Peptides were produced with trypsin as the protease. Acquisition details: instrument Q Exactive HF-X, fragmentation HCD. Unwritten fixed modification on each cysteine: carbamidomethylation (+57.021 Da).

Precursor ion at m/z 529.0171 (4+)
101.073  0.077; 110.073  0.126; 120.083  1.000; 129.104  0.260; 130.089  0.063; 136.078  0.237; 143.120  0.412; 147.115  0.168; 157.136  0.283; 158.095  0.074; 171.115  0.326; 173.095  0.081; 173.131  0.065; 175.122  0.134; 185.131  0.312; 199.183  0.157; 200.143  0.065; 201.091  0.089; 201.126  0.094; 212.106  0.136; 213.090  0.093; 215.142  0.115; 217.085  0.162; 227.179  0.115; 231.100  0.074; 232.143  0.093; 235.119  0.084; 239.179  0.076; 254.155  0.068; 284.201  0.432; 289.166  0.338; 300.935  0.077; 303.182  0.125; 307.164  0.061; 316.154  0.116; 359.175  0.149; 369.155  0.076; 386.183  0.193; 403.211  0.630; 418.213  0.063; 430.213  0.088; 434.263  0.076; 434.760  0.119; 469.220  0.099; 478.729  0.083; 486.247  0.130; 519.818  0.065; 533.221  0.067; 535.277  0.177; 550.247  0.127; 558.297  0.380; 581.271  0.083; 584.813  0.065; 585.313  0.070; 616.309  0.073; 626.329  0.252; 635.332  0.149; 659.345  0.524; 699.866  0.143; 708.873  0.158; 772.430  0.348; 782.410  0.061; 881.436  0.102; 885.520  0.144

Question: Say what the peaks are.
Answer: 175.122 = y1 +R, 232.143 = y2 +G, 289.166 = y3 +G, 403.211 = y4 +N, 550.247 = y5 +M(+15.99), 185.131 = b2 +IA, 535.277 = b9²⁺, 584.813 = b10²⁺ +V, 635.332 = b11²⁺ +T, 708.873 = b12²⁺ +F, 782.410 = b13²⁺ +F, 158.095 = y1-NH3, 386.183 = y4-NH3, 486.247 = y5-CH4SO, 533.221 = y5-NH3, 881.436 = y8-CH4SO, 626.329 = b11-H2O²⁺, 699.866 = b12-H2O²⁺, 157.136 = a2, 173.095 = internal AE-CO, 173.131 = internal VT-CO, 201.091 = internal AE, 201.126 = internal VT, 213.090 = internal ET-H2O, 231.100 = internal ET, 110.073 = imm(H), 120.083 = imm(F), 136.078 = imm(Y), 585.313 = b10²⁺ iso1

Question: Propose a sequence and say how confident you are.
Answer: IAETEKYPHVTFFM(+15.99)NGGR
Certainty: firm

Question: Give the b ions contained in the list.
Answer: b2, b9, b10, b11, b12 and b13.

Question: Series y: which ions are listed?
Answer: y1, y2, y3, y4 and y5.

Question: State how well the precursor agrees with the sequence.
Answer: The error is +13.9 ppm, given a calculated m/z of 529.0097.

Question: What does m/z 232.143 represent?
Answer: The ion y2 gives the peak at m/z 232.143; it corresponds to the last 2 residues (GR), charge 1+.